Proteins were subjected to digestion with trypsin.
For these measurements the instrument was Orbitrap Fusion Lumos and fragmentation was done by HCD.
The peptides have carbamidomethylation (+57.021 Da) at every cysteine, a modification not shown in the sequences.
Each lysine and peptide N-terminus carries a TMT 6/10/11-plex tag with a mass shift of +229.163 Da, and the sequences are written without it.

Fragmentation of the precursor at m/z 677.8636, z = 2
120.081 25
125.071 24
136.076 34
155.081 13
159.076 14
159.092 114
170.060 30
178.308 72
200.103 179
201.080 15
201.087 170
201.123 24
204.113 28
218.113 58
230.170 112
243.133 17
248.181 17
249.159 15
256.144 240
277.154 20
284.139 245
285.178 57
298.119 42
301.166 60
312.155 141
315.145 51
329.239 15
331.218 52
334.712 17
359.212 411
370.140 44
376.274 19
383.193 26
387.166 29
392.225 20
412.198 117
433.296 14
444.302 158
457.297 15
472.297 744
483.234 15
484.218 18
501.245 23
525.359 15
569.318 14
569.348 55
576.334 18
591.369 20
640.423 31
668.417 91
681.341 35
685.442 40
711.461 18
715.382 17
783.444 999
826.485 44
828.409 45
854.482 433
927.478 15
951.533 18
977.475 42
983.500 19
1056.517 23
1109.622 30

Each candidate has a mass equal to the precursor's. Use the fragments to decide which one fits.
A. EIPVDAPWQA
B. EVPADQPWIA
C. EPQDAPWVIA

Chosen: A (EIPVDAPWQA).

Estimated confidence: 0.99
Peak labels: b5 at 783.444; b2 at 472.297; b6 at 854.482; b1 at 359.212; internal PW at 284.139; internal PW-CO at 256.144; y2-H2O at 200.103; y2-NH3 at 201.087; a2 at 444.302; internal PVD at 312.155; internal PWQ at 412.198; imm. W at 159.092; tag ion at 230.170; b4 at 668.417; y2 at 218.113; b3 at 569.348; a1 at 331.218; internal WQ at 315.145; a6 at 826.485; a4 at 640.423; y3-NH3 at 387.166; internal PVDA at 383.193; y4 at 501.245; b7 at 951.533; y4-NH3 at 484.218; y4-H2O at 483.234